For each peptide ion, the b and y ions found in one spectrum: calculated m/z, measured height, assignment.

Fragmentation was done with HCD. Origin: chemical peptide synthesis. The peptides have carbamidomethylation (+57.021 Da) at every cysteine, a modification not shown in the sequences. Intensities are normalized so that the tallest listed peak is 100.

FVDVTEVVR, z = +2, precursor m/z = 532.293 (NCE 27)
175.119 3 y1
247.144 25 b2
274.187 1 y2
362.171 18 b3
373.256 2 y3
461.239 2 b4
502.298 6 y4
603.346 27 y5
702.414 13 y6
817.441 100 y7
916.510 6 y8

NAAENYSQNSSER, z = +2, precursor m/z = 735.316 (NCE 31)
175.119 9 y1
186.087 56 b2
257.124 31 b3
304.162 2 y2
386.167 13 b4
391.194 10 y3
478.226 13 y4
500.210 4 b5
542.736 1 y9++
592.269 23 y5
642.776 2 y11++
663.273 8 b6
720.327 22 y6
807.359 100 y7
970.422 57 y8
1084.465 65 y9
1213.508 52 y10
1284.545 35 y11

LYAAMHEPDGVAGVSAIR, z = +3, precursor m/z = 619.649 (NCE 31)
175.119 12 y1
273.174 4 y5++
277.155 30 b2
288.203 4 y2
337.203 2 y7++
348.192 8 b3
359.240 10 y3
419.229 2 b4
446.272 61 y4
521.288 3 y11++
543.240 5 b10++
545.341 18 y5
592.774 2 b11++
602.362 97 y6
654.339 17 y13++
673.399 100 y7
687.328 6 b6
719.859 5 y14++
755.378 7 y15++
772.468 3 y8
790.896 45 y16++
816.371 24 b7
829.489 15 y9
872.428 15 y17++
944.516 4 y10
1028.451 3 b9
1041.569 64 y11
1085.472 35 b10
1170.611 13 y12
1184.541 9 b11
1307.670 3 y13
1312.599 4 b13

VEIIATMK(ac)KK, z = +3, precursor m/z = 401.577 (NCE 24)
147.113 18 y1
229.118 46 b2
339.204 4 y5++
374.723 30 y6++
431.265 55 y7++
445.313 11 y3
487.807 93 y8++
552.328 100 y9++
576.354 10 y4
677.401 24 y5
748.439 69 y6
861.523 20 y7

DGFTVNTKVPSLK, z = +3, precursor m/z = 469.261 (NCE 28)
147.113 7 y1
173.056 11 b2
222.644 1 y4++
260.197 2 y2
320.124 4 b3
347.229 1 y3
386.750 2 y7++
421.172 2 b4
443.771 20 y8++
444.282 26 y4
493.306 27 y9++
543.350 6 y5
543.830 100 y10++
617.364 33 y11++
645.874 9 y12++
671.445 3 y6
772.493 4 y7
886.536 7 y8

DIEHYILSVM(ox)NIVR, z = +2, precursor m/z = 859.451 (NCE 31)
175.119 17 y1
229.118 14 b2
274.187 6 y2
358.161 2 b3
495.220 97 b4
501.314 8 y4
648.350 11 y5
658.283 100 b5
680.874 55 y11++
745.395 8 y12++
747.418 12 y6
771.367 52 b6
834.450 70 y7
884.451 19 b7
947.534 80 y8
971.483 3 b8
1060.618 86 y9
1070.552 3 b9
1223.682 69 y10
1360.741 9 y11

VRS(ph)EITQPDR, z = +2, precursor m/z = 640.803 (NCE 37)
175.119 100 y1
256.177 25 b2
290.146 2 y2
387.199 40 y3
423.175 6 b3
515.257 10 y4
591.269 3 y9++
616.305 33 y5
665.302 7 b5
729.389 29 y6
858.432 27 y7
894.408 7 b7
1025.430 2 y8
1106.488 7 b9

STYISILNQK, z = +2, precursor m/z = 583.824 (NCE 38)
147.113 23 y1
189.087 32 b2
275.171 35 y2
352.150 13 b3
389.214 84 y3
502.298 68 y4
615.382 23 y5
702.414 100 y6
815.499 32 y7
978.562 10 y8

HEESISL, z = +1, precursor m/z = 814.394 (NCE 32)
219.134 7 y2
267.109 100 b2
396.151 39 b3
483.183 49 b4
596.267 22 b5
683.299 17 b6

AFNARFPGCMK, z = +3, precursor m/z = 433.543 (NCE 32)
147.113 29 y1
219.113 10 b2
278.153 19 y2
296.633 4 y5++
438.184 5 y3
448.217 4 y7++
483.736 22 y8++
495.205 9 y4
540.758 100 y9++
560.294 5 b5
592.258 20 y5
614.292 29 y10++
739.327 8 y6
895.428 4 y7
966.465 4 y8

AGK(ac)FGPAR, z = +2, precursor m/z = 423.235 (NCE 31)
129.066 5 b2
175.119 9 y1
246.156 1 y2
299.171 45 b3
343.209 9 y3
359.206 6 y6++
400.230 63 y4
547.299 100 y5
717.404 9 y6
774.426 8 y7

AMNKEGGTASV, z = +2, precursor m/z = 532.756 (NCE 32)
118.086 33 y1
203.085 24 b2
205.118 100 y2
276.155 4 y3
317.128 7 b3
395.182 4 b8++
430.700 2 b9++
445.223 7 b4
474.216 2 b10++
491.246 2 y6
574.265 11 b5
620.289 2 y7
631.287 9 b6
688.308 8 b7
748.384 13 y8
789.356 21 b8
860.393 22 b9
862.427 49 y9
947.425 8 b10
993.467 3 y10

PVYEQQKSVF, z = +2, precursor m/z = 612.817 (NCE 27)
166.086 100 y1
197.128 69 b2
265.155 8 y2
360.192 15 b3
480.282 15 y4
480.743 35 b8++
489.234 14 b4
530.277 33 b9++
608.340 10 y5
617.293 18 b5
736.399 8 y6
745.352 20 b6
865.441 20 y7
873.446 8 b7
960.479 25 b8
1028.505 72 y8
1059.547 16 b9
1127.573 11 y9

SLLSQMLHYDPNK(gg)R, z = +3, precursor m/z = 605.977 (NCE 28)
175.119 2 y1
201.123 31 b2
314.207 4 b3
314.680 2 y4++
401.239 1 b4
522.255 6 y7++
578.797 4 y8++
628.353 19 y4
644.317 8 y9++
700.337 4 b12++
708.346 9 y10++
751.862 74 y11++
808.404 100 y12++
906.443 9 y6
1043.502 7 y7
1156.586 2 y8